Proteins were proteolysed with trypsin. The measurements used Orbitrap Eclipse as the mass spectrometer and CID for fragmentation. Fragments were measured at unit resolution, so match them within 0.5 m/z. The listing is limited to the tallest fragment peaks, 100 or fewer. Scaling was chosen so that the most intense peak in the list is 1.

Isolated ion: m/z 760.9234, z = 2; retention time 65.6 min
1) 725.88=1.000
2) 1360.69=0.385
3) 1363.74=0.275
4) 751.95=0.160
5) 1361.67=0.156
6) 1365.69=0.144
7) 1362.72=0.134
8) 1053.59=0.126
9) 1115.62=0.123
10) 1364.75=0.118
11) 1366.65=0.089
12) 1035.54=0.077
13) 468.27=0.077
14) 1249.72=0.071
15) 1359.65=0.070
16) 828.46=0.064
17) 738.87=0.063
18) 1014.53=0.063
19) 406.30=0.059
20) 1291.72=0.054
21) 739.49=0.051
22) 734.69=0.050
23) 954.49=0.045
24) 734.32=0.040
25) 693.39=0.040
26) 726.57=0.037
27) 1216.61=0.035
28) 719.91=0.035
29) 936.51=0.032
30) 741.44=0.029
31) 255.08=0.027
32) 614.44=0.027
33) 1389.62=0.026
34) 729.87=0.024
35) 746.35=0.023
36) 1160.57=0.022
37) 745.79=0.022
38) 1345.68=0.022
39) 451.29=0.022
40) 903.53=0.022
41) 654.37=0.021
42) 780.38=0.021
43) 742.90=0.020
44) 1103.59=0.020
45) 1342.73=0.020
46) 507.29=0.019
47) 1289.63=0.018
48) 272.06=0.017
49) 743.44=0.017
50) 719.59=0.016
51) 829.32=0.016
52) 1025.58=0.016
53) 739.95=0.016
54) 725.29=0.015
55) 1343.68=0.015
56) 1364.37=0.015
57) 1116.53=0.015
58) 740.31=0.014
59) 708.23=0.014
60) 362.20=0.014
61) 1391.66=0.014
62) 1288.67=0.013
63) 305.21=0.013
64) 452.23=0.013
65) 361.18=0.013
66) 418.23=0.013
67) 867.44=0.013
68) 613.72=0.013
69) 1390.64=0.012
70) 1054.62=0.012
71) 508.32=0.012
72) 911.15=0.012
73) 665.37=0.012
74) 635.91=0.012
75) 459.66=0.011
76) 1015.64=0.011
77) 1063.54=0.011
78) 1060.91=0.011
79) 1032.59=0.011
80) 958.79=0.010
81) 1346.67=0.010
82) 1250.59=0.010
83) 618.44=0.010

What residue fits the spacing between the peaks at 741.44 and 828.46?
For a gap of 87.02, the match is serine (S), with residue mass 87.03.

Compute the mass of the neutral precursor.
First m/z − 1.00728, then × 2: 1519.832 Da.

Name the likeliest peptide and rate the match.
[TMTpro]-TTWSSSVPVPR - confident, 99%

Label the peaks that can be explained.
y4 468.27
y6 +SV 654.37
y7 +S 741.44
y8 +S 828.46
y9 +W 1014.53
y10 +T 1115.62
b1 +[TMTpro]-T 406.30
b3 +TW 693.39
b4 +S 780.38
b6 +SS 954.49
b7 +V 1053.59
b9 +PV 1249.72
y2-17 255.08
y4-17 451.29
b6-18 936.51
b7-18 1035.54
parent-18(2+) 751.95
y8 13C 829.32
y9 13C 1015.64
b7 13C 1054.62
y10 13C 1116.53
b9 13C 1250.59

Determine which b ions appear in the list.
b1, b3, b4, b6, b7 and b9.